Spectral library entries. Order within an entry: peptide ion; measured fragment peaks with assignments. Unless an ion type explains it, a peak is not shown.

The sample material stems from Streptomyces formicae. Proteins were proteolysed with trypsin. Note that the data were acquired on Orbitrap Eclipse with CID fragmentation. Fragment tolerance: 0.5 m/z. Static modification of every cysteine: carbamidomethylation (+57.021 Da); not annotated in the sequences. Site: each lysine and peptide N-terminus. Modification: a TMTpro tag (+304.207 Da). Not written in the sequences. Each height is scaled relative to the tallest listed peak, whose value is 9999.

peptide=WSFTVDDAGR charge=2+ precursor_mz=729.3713
1155.6(9999) b(7); 1040.5(7387) b(6); 303.2(5790) y(3); 418.2(5493) y(4); 967.5(4091) y(9); 720.4(2693) parent-H2O++; 491.4(2590) b(1); 707.3(1465) b(3)-H2O
1041.5(1463) b(6) M+1; 1283.5(1407) b(9); 826.4(1131) b(4); 968.3(940) y(9) M+1; 880.4(914) y(8); 1156.5(886) b(7) M+1; 925.4(845) b(5); 578.3(824) b(2)
1226.5(762) b(8); 463.3(686) a(1); 907.5(615) b(5)-H2O; 419.1(584) y(4) M+1; 708.2(582) b(3)-H2O M+1; 1284.5(519) b(9) M+1
Confidence: 99%

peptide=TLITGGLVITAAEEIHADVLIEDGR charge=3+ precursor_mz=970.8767
1172.7(9999) b(9); 916.5(9691) y(8); 1124.6(9286) y(10); 847.6(9154) b(6); 1237.6(5322) y(11); 1059.6(5185) b(8); 926.5(5126) y(17)++; 1366.8(4360) y(12)
1060.7(4104) b(8) M+1; 1055.5(4057) b(18)++; 917.6(4016) y(8) M+1; 1340.2(3408) b(23)++; 1196.6(3203) y(23)++; 801.4(3154) y(7); 1273.6(2929) b(10) or b(22)-H2O++; 885.1(2925) b(15)-H2O++
1283.0(2883) b(22)++; 587.0(2861) b(9)++; 1256.8(2717) b(10)-NH3
Confidence: 99%